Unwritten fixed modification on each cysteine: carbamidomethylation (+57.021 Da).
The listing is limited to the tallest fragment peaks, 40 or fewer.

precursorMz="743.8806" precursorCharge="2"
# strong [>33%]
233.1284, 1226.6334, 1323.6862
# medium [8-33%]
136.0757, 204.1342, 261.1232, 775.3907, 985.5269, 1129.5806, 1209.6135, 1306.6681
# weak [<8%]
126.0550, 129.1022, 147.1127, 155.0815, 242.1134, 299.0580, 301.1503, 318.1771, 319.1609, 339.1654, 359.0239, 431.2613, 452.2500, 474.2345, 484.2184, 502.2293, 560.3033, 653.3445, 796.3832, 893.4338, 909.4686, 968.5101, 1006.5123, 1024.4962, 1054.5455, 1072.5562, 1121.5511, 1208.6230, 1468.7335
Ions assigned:
147.1127: y1
204.1342: y2
318.1771: y3
431.2613: y4
560.3033: y5
775.3907: y7
985.5269: y9
1072.5562: y10
1129.5806: y11
1226.6334: y12
1323.6862: y13
261.1232: b2
502.2293: b5
129.1022: y1-H2O
301.1503: y3-NH3
968.5101: y9-NH3
1054.5455: y10-H2O
1208.6230: y12-H2O
1209.6135: y12-NH3
1306.6681: y13-NH3
653.3445: y13-H2O²⁺
484.2184: b5-H2O
233.1284: a2
474.2345: a5
155.0815: internal PG
242.1134: internal PGS
339.1654: internal PPGS
452.2500: internal PGSPI
136.0757: Y immonium
Shortlist:
- YPPGSPISQELNGK (prob. 99%)
Formula: C66H103N17O22 | Error: +0.2 ppm | Share of listed intensity explained: 92% | Backbone bonds with an ion: 11 of 13 | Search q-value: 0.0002 | Protein match: Uncharacterized protein (NVIE_001500, A0A060HFG1) | Organism: Nitrososphaera viennensis | Observed mass: 1485.747 Da | Residues the ladder does not order: P6-I7, S8-Q9

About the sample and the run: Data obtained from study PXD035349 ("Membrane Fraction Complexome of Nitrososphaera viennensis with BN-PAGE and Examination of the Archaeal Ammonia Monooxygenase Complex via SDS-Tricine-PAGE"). Sample organism: Nitrososphaera viennensis EN76. Sample details: strain: EN76; material: membrane fraction; medium: freshwater medium with ammonium chloride and pyruvate; setting: continuous bioreactor culture; extract: n-dodecyl-beta-D-maltoside solubilised membrane proteins, gel bands. The protease used was trypsin. Analysis was carried out on Q Exactive HF. Peaks come from MaxQuant's processed lists, in which most multiply charged fragments are given as 1+.